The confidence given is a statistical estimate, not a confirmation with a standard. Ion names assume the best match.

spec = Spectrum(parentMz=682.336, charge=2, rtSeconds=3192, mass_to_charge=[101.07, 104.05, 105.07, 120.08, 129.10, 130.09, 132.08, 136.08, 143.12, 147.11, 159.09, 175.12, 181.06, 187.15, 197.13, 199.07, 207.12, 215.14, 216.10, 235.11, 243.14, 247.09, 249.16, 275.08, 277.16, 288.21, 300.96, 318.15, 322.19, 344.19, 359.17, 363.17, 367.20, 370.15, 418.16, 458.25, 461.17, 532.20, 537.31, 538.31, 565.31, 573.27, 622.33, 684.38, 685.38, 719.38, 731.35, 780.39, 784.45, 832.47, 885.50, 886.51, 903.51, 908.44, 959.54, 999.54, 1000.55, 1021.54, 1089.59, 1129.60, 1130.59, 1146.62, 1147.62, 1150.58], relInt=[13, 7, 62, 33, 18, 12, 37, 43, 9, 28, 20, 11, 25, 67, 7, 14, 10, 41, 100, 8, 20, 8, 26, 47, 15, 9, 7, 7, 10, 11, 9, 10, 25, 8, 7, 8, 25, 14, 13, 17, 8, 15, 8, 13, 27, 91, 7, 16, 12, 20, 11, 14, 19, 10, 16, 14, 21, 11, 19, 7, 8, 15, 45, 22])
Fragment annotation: 147.11 is y1 +K | 565.31 is y5 | 622.33 is y6 +G | 719.38 is y7 +P | 832.47 is y8 +L | 903.51 is y9 +A | 1089.59 is y10 +W | 275.08 is b2 +NC(cam) | 461.17 is b3 +W | 532.20 is b4 +A | 129.10 is y1-18 | 130.09 is y1-17 | 344.19 is y3-17 | 885.50 is y9-18 | 247.09 is a2 | 359.17 is internal PGGF | 418.16 is internal C(cam)WA | 458.25 is internal PGGFV | 573.27 is internal PGGFVD | 120.08 is immonium F | 159.09 is immonium W
Assignment: NC(cam)WALPGGFVDK (confidence 99%)
Molecular formula: C62H90N16O17S
Calculated mass: 1362.6391 Da
Matched intensity: 33%
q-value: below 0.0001
Observed mass: 1362.657 Da
Order not shown by the fragments: N1-C2, G8-D11
Likely interfering peptide: TIELQFDELEK [z=2] - 215.14 is b2 | 780.39 is y6 | 908.44 is y7 | 1021.54 is y8 | 1150.58 is y9

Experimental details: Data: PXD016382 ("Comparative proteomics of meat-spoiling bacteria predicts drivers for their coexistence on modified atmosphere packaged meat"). The enzyme used for digestion was trypsin. Spectra from Q Exactive HF-X, fragmentation method HCD.